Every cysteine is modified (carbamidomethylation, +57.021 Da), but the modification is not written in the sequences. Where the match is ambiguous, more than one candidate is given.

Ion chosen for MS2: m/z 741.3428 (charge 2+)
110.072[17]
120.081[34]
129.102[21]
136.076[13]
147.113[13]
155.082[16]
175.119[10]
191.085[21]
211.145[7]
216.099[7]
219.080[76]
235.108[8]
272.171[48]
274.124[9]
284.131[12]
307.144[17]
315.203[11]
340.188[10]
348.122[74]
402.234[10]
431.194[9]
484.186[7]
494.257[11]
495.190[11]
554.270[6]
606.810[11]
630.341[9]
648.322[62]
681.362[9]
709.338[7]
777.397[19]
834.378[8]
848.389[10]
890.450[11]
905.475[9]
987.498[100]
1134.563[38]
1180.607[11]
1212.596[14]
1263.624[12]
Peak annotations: 147.11 (y1) | 307.14 (y2) | 648.32 (y5) | 890.45 (y7) | 987.50 (y8) | 494.26 (y8++) | 1134.56 (y9) | 1263.62 (y10) | 219.08 (b2) | 348.12 (b3) | 495.19 (b4) | 834.38 (b7) | 129.10 (y1-H2O) | 155.08 (b2-CH4SO) | 431.19 (b4-CH4SO) | 191.09 (a2) | 211.15 (internal PL) | 274.12 (internal LC) | 340.19 (internal PLE) | 681.36 (internal PLEPML) | 120.08 (F immonium)
Interpretation: M[Oxidation]AEFPLEPMLCK
ID confidence: almost certain
Calculated monoisotopic mass: 1480.6764 Da
Matched intensity: 71%
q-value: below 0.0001
Source protein: ATP-dependent RNA helicase DHX8 (DHX8, Q14562)
Precursor neutral mass: 1480.671 Da

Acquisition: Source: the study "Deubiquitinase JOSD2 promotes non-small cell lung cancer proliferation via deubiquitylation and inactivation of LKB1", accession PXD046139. Biological source: Homo sapiens. Experimental condition: material: cell lysate affinity pull-down. Digest: trypsin. Mass spectrometer Q Exactive Plus, fragmentation HCD.